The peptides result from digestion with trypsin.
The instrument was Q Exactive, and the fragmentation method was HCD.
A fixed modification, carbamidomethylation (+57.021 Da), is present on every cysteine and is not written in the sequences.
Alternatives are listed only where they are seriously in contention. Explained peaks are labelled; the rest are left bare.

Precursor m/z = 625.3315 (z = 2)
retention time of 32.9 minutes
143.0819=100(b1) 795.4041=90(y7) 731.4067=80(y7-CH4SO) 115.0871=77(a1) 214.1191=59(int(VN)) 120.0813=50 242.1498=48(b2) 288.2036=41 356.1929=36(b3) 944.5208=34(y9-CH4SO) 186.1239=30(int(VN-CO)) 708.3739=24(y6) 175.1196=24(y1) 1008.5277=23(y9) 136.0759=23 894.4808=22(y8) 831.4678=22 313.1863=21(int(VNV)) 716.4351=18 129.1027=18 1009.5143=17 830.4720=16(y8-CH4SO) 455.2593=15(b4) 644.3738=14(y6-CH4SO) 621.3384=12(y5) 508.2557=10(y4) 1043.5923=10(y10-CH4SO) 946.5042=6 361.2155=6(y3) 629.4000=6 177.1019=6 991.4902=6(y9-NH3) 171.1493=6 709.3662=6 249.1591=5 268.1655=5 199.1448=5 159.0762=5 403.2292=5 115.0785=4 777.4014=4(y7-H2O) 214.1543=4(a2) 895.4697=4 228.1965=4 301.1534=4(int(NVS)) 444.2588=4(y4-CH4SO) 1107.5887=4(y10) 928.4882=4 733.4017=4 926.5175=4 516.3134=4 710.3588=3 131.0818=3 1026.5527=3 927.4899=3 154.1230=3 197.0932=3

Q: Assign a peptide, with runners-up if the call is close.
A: (carb)-VVNVSSIM(ox)SVR
P(correct): 0.90

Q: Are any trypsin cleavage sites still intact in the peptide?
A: No missed sites.

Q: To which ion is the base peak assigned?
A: The signal at m/z 143.0819 corresponds to b1, namely the first residue (V), charge 1+.

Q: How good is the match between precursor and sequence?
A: The mass error is -0.9 ppm, as the calculated m/z is 625.3321.